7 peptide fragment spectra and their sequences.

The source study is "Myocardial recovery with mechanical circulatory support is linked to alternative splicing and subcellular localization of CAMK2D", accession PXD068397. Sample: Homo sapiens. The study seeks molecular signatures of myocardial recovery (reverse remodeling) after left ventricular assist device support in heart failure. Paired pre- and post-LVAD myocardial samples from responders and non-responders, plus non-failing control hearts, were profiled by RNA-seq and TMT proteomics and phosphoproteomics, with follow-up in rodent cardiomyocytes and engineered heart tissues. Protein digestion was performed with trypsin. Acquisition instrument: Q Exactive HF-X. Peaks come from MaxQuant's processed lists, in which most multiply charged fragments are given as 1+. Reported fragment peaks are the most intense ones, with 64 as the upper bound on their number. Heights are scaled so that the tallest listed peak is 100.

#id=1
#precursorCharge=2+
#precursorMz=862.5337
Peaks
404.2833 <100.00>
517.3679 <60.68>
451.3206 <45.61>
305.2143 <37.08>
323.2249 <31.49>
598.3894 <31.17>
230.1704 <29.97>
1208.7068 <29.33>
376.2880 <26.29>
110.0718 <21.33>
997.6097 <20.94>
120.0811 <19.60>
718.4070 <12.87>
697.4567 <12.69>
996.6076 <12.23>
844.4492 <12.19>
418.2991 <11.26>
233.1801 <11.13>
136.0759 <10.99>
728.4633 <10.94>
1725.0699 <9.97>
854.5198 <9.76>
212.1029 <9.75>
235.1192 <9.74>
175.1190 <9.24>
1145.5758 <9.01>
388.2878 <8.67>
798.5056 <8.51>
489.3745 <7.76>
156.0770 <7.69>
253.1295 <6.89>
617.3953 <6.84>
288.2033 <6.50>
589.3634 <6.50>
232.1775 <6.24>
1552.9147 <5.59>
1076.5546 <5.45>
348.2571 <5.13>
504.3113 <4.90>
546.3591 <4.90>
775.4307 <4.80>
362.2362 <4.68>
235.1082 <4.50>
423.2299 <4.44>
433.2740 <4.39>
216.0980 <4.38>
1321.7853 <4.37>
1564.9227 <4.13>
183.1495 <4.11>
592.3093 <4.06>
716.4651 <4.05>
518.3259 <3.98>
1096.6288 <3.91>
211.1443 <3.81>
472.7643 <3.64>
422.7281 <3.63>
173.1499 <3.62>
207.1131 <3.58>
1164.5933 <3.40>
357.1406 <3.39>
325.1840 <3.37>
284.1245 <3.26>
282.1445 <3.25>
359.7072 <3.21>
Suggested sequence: [+304.2071]-VIPNPTTVFK[+304.2071] (99%)
Cleavages seen: 7 of 9; Precursor neutral mass: 1723.053 Da
Assigned peaks: 120.0811 (F immonium) | 183.1495 (int. IP-CO) | 211.1443 (int. IP) | 212.1029 (int. PN) | 305.2143 (whole tag) | 376.2880 (a1) | 404.2833 (b1) | 451.3206 (y1) | 489.3745 (a2) | 517.3679 (b2) | 598.3894 (y2) | 697.4567 (y3) | 728.4633 (b4) | 798.5056 (y4) | 996.6076 (y6)

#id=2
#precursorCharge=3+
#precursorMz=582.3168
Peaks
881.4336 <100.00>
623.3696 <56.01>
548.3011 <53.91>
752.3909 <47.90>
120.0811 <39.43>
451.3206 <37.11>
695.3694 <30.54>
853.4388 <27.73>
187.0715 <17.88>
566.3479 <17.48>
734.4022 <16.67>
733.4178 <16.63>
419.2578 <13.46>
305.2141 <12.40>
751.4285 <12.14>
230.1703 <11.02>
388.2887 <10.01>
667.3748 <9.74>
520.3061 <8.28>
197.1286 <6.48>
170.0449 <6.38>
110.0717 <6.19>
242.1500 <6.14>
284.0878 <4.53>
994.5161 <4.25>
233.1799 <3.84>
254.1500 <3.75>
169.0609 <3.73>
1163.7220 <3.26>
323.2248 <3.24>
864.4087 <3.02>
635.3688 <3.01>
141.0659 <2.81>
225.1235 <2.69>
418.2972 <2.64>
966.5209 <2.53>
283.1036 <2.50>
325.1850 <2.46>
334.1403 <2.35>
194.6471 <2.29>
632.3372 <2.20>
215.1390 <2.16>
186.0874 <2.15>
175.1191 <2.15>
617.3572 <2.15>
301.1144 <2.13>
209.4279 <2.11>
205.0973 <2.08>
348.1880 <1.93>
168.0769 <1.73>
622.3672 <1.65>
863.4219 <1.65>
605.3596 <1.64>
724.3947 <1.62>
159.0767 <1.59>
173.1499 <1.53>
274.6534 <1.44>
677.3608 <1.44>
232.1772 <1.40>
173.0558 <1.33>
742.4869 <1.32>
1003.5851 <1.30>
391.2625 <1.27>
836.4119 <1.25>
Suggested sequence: [+304.2071]-NEFGEIQGDK[+304.2071] (99%)
Cleavages seen: 9 of 9; Precursor neutral mass: 1743.929 Da
Assigned peaks: 120.0811 (F immonium) | 159.0767 (int. GE-CO) | 169.0609 (int. GE-H2O) | 173.0558 (int. GD) | 186.0874 (int. QG) | 187.0715 (int. GE) | 205.0973 (int. FG) | 242.1500 (int. IQ) | 301.1144 (int. QGD) | 305.2141 (whole tag) | 334.1403 (int. EFG) | 391.2625 (a1) | 419.2578 (b1) | 451.3206 (y1) | 520.3061 (a2) | 548.3011 (b2) | 566.3479 (y2) | 605.3596 (y3-H2O) | 623.3696 (y3) | 667.3748 (a3) | 677.3608 (b3-H2O) | 695.3694 (b3) | 724.3947 (a4) | 733.4178 (y4-H2O) | 734.4022 (y4-NH3) | 751.4285 (y4) | 752.3909 (b4) | 853.4388 (a5) | 863.4219 (b5-H2O) | 864.4087 (b5-NH3) | 881.4336 (b5) | 966.5209 (a6) | 994.5161 (b6)

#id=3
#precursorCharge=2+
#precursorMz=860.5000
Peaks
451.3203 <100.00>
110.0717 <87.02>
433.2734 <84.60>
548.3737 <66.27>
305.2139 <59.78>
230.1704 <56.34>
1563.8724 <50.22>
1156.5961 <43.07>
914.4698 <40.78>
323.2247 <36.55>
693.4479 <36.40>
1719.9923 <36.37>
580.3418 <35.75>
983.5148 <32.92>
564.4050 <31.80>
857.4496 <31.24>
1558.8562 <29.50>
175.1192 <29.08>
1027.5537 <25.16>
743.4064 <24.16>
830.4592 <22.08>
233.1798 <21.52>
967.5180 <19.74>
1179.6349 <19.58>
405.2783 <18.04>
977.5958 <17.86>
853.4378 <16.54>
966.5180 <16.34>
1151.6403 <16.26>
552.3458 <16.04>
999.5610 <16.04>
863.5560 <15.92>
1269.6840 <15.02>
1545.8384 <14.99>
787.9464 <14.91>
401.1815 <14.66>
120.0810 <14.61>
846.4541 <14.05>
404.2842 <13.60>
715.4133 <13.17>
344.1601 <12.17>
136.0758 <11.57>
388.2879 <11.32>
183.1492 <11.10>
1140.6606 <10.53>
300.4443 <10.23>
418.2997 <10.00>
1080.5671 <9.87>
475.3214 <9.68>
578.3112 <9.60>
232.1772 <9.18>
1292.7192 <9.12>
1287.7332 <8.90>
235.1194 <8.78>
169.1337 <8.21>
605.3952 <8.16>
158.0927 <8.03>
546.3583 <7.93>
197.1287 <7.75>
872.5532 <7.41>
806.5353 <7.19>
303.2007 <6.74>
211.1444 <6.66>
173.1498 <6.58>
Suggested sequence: [+304.2071]-QFYNGIEIK[+304.2071] (99%)
Cleavages seen: 8 of 8; Precursor neutral mass: 1718.985 Da
Assigned peaks: 120.0810 (F immonium) | 136.0758 (Y immonium) | 305.2139 (whole tag) | 405.2783 (a1) | 433.2734 (b1) | 451.3203 (y1) | 552.3458 (a2) | 564.4050 (y2) | 580.3418 (b2) | 693.4479 (y3) | 715.4133 (a3) | 743.4064 (b3) | 806.5353 (y4) | 857.4496 (b4) | 863.5560 (y5) | 914.4698 (b5) | 977.5958 (y6) | 999.5610 (a6) | 1027.5537 (b6) | 1140.6606 (y7) | 1156.5961 (b7) | 1269.6840 (b8) | 1287.7332 (y8) | 1719.9923 (precursor)

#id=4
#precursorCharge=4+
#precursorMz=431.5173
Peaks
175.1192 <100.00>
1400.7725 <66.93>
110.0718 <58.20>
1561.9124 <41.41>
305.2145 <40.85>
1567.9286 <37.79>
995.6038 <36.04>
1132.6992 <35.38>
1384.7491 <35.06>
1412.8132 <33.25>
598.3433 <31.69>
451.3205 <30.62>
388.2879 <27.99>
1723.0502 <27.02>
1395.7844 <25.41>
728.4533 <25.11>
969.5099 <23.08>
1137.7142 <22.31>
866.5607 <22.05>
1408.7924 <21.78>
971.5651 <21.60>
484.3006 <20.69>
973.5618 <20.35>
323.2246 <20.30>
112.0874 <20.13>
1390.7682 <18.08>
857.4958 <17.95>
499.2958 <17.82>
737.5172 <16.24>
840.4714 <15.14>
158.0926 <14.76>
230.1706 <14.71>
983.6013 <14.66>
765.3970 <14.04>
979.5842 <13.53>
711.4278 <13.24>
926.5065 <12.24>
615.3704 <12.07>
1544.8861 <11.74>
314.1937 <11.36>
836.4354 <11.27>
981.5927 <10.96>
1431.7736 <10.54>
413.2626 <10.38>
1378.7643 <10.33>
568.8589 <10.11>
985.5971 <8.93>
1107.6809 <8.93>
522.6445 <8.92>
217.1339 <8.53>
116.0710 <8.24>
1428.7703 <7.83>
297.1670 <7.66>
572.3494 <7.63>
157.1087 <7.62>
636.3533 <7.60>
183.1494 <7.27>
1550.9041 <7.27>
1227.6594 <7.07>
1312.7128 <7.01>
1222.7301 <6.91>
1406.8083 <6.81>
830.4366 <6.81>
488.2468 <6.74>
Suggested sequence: [+304.2071]-K[+304.2071]EELNAVRR (99%)
Cleavages seen: 6 of 8; Precursor neutral mass: 1722.040 Da
Assigned peaks: 112.0874 (R-NH3 immonium) | 157.1087 (y1-H2O) | 158.0926 (y1-NH3) | 175.1192 (y1) | 305.2145 (whole tag) | 314.1937 (y2-NH3) | 413.2626 (y3-NH3) | 484.3006 (y4-NH3) | 598.3433 (y5-NH3) | 615.3704 (y5) | 711.4278 (y6-NH3) | 728.4533 (y6) | 737.5172 (b1) | 840.4714 (y7-NH3) | 857.4958 (y7) | 866.5607 (b2) | 969.5099 (y8-NH3) | 995.6038 (b3) | 1222.7301 (b5) | 1723.0502 (precursor)

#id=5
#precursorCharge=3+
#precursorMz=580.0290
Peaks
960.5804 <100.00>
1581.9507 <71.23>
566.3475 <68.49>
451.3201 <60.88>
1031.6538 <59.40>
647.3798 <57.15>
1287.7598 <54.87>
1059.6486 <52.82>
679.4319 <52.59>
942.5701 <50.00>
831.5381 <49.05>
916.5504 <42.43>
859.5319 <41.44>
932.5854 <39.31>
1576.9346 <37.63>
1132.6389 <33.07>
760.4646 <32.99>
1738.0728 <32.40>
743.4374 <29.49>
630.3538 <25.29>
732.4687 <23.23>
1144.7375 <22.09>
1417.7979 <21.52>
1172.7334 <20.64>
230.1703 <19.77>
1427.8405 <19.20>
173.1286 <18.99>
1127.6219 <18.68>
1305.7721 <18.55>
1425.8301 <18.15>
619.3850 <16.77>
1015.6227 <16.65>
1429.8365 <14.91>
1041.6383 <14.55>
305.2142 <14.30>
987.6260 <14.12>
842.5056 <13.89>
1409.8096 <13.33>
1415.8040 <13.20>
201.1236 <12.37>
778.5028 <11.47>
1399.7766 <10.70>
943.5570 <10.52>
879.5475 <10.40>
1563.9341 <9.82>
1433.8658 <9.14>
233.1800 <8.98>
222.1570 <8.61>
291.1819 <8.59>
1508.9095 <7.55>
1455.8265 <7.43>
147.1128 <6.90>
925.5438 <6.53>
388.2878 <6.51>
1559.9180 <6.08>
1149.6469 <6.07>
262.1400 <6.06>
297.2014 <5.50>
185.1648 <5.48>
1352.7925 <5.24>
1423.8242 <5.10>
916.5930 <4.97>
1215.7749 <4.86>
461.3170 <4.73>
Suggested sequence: [+304.2071]-RGELVTVLDK[+304.2071] (99%)
Cleavages seen: 8 of 9; Precursor neutral mass: 1737.065 Da
Assigned peaks: 173.1286 (int. VT-CO) | 201.1236 (int. VT) | 305.2142 (whole tag) | 451.3201 (y1) | 461.3170 (b1) | 566.3475 (y2) | 619.3850 (a3) | 630.3538 (b3-NH3) | 647.3798 (b3) | 679.4319 (y3) | 732.4687 (a4) | 743.4374 (b4-NH3) | 760.4646 (b4) | 778.5028 (y4) | 831.5381 (a5) | 842.5056 (b5-NH3) | 859.5319 (b5) | 879.5475 (y5) | 932.5854 (a6) | 942.5701 (b6-H2O) | 943.5570 (b6-NH3) | 960.5804 (b6) | 1031.6538 (a7) | 1041.6383 (b7-H2O) | 1059.6486 (b7) | 1144.7375 (a8) | 1172.7334 (b8) | 1287.7598 (b9) | 1738.0728 (precursor)

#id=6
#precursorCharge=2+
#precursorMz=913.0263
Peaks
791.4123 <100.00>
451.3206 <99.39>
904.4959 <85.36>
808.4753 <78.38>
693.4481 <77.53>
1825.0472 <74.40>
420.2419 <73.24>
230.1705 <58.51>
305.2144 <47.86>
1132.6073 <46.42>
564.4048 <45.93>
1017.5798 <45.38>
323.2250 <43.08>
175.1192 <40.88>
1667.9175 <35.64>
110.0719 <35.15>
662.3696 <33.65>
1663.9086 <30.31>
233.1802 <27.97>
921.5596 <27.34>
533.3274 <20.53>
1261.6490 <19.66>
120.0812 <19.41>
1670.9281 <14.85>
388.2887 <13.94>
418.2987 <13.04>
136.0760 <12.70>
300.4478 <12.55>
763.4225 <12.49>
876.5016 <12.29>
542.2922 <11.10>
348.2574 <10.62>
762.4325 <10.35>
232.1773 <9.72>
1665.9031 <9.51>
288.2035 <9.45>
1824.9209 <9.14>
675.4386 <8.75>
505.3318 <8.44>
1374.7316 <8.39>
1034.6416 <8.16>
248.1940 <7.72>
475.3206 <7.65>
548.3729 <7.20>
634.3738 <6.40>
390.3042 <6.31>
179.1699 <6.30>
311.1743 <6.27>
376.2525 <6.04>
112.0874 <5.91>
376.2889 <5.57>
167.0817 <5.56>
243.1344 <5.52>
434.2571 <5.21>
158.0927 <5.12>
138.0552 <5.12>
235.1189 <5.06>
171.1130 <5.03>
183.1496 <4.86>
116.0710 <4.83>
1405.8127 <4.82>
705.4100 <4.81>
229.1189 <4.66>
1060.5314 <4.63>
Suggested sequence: [+304.2071]-DIEEIIDELK[+304.2071] (99%)
Cleavages seen: 9 of 9; Precursor neutral mass: 1824.038 Da
Assigned peaks: 229.1189 (int. ID) | 243.1344 (int. IE) | 305.2144 (whole tag) | 420.2419 (b1) | 451.3206 (y1) | 505.3318 (a2) | 533.3274 (b2) | 564.4048 (y2) | 634.3738 (a3) | 662.3696 (b3) | 675.4386 (y3-H2O) | 693.4481 (y3) | 791.4123 (b4) | 808.4753 (y4) | 876.5016 (a5) | 904.4959 (b5) | 921.5596 (y5) | 1017.5798 (b6) | 1034.6416 (y6) | 1132.6073 (b7) | 1261.6490 (b8) | 1374.7316 (b9) | 1405.8127 (y9) | 1825.0472 (precursor)

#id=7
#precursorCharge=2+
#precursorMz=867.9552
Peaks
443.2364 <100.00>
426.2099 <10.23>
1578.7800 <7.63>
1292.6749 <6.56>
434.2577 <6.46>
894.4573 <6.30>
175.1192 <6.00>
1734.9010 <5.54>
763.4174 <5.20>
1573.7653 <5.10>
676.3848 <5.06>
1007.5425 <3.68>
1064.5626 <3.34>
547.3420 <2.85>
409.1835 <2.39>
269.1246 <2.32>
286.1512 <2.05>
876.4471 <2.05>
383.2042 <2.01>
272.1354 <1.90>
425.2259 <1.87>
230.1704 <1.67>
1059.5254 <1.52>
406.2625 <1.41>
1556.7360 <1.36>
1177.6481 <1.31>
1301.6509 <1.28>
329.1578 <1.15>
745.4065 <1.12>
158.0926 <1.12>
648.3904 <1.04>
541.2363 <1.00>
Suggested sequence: [+304.2071]-ELESMIGIDPGNR (99%)
Cleavages seen: 10 of 12; Precursor neutral mass: 1733.896 Da
Assigned peaks: 158.0926 (y1-NH3) | 175.1192 (y1) | 269.1246 (int. PGN) | 272.1354 (y2-NH3) | 329.1578 (y3-NH3) | 406.2625 (a1) | 425.2259 (y4-H2O) | 426.2099 (y4-NH3) | 434.2577 (b1) | 443.2364 (y4) | 541.2363 (y5-NH3) | 547.3420 (b2) | 648.3904 (a3) | 676.3848 (b3) | 745.4065 (b4-H2O) | 763.4174 (b4) | 876.4471 (b5-H2O) | 894.4573 (b5) | 1007.5425 (b6) | 1059.5254 (y10) | 1064.5626 (b7) | 1177.6481 (b8) | 1292.6749 (b9) | 1301.6509 (y12) | 1734.9010 (precursor)